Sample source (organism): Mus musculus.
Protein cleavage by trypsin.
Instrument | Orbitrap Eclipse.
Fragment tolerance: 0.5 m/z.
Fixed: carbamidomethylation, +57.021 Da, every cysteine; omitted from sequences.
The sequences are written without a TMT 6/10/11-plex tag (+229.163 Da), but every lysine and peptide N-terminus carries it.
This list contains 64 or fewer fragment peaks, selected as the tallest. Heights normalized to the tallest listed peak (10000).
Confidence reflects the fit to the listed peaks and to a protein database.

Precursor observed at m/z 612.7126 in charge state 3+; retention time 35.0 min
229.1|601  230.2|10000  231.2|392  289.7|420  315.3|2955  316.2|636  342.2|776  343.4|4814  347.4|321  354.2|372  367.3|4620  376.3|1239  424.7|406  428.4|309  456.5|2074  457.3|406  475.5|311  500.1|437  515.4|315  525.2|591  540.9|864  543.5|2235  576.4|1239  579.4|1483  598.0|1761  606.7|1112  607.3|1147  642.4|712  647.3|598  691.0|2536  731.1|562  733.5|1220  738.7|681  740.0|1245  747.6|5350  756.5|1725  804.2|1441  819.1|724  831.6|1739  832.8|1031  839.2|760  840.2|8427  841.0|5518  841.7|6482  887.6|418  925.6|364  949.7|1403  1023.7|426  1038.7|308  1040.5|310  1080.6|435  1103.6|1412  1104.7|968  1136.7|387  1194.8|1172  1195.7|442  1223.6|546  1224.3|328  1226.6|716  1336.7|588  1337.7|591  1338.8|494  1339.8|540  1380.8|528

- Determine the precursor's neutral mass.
  The calculation (m/z − 1.00728) × 3 returns 1835.116 Da.

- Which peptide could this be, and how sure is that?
  ILSVNMTDKK 0.99

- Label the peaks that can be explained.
  a1 = 315.3, b1 = 343.4, y2++ = 367.3, y1 = 376.3, a2 = 428.4, b2 = 456.5, b2 isotope = 457.3, y4++ = 475.5, a3 = 515.4, y5++ = 540.9, b3 = 543.5, y6++ = 598.0, precursor-H2O+++ = 606.7, b4 = 642.4, y8++ = 691.0, b9++ = 731.1, y2 = 733.5, y9++ = 747.6, b5 = 756.5, y3-NH3 = 831.6, y3-NH3 isotope = 832.8, b6 = 887.6, y4 = 949.7, y5 = 1080.6, b8 = 1103.6, b8 isotope = 1104.7, y6 = 1194.8, y6 isotope = 1195.7, y8 = 1380.8

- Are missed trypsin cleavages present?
  Missed sites: 1, after K9.